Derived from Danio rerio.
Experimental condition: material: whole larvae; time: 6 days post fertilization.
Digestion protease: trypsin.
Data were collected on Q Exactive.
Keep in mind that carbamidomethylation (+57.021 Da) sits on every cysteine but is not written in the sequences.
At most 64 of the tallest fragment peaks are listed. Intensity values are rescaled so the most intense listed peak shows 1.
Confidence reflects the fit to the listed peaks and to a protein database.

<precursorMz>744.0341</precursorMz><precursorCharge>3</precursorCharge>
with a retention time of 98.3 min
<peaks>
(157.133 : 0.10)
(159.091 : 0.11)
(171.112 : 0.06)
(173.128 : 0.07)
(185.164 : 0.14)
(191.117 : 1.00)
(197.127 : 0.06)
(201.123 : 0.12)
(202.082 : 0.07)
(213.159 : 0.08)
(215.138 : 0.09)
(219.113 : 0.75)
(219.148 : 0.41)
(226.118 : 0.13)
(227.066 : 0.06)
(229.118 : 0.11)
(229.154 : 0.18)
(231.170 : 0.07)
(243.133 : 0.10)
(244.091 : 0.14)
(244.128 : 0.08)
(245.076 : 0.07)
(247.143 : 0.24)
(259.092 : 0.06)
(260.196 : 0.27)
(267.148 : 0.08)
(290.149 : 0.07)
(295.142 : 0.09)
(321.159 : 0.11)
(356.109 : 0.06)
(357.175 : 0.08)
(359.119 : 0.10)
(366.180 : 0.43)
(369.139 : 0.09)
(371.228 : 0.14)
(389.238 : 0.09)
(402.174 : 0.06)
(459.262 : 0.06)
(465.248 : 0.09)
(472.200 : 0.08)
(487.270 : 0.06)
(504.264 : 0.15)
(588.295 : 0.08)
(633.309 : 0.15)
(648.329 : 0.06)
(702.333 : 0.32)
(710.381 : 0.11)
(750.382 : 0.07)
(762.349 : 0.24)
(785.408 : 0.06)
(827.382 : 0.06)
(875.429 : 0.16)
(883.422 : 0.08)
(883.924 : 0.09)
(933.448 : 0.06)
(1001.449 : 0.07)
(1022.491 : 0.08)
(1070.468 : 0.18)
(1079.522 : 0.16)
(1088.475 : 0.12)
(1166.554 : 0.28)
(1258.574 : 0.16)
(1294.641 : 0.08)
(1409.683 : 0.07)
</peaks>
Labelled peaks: y2 (260.196), y3 (389.238), y4 (504.264), y5 (633.309), y6 (762.349), y7 (875.429), y9 (1079.522), y10 (1166.554), y11 (1294.641), y12 (1409.683), y15++ (883.422), b2 (219.113), b3 (366.180), b4 (465.248), y3-H2O (371.228), a2 (191.117), VI-CO internal (185.164), ID-CO internal (201.123), VI internal (213.159), IE-CO internal (215.138), FV-CO internal (219.148), ED-H2O internal (227.066), ID internal (229.118), IE internal (243.133), DQ internal (244.091), DK internal (244.128), ED internal (245.076), FV internal (247.143), EE internal (259.092), FF-CO internal (267.148), FF internal (295.142), IDQ internal (357.175), DQD internal (359.119), IDQD internal (472.200), y15++ 13C (883.924)
Rank 1: AFFVIDQDKSGFIEEDELK, confident
Modified residues: none | Error: -1.6 ppm | Explained intensity: 69% | Bonds covered: 13 of 18